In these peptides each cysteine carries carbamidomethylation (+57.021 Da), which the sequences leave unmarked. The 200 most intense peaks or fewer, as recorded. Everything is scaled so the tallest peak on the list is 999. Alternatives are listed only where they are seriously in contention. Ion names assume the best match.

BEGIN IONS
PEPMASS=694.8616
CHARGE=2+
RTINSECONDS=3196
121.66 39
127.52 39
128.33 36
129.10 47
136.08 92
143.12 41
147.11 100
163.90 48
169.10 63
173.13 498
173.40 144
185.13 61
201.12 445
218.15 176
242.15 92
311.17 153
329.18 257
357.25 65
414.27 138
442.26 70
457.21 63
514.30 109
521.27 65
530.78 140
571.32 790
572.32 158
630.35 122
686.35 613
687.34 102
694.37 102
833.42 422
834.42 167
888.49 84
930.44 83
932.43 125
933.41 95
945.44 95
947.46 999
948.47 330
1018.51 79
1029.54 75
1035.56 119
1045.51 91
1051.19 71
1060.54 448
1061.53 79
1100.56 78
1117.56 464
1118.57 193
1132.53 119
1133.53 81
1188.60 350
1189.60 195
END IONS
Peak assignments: 147.11 [y1 +K] | 218.15 [y2 +A] | 514.30 [y5 +PAQ] | 571.32 [y6 +G] | 686.35 [y7 +D] | 833.42 [y8 +F] | 947.46 [y9 +N] | 1060.54 [y10 +L] | 530.78 [y10++] | 1117.56 [y11 +G] | 1188.60 [y12 +A] | 201.12 [b2 +SL] | 329.18 [b4 +AG] | 442.26 [b5 +L] | 129.10 [y1-H2O] | 930.44 [y9-NH3] | 311.17 [b4-H2O] | 173.13 [a2] | 414.27 [a5] | 169.10 [internal PA] | 185.13 [internal LA] | 242.15 [internal LAG] | 834.42 [y8 isotope] | 948.47 [y9 isotope] | 1118.57 [y11 isotope] | 1189.60 [y12 isotope]
Best hit: SLAGLNFDGPAQAK
Certainty: 0.99
Modified residues: none
Molecular formula: C61H97N17O20
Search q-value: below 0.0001
Source protein: Lipoprotein LprG (FEAC_11590, A0A0D8FUR9)
Position in protein: 217-230
Protein's organism: Ferrimicrobium acidiphilum
Neutral mass: 1387.709 Da
Order not shown by the fragments: S1-L2, P10-Q12

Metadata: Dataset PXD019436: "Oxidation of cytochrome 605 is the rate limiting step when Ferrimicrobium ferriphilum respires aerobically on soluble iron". The sample analysed here came from Ferrimicrobium acidiphilum DSM 19497. Experimental condition: strain: DSM 19497; material: cells. enzyme=trypsin. Instrument used: Orbitrap Fusion. Fragmentation used: HCD.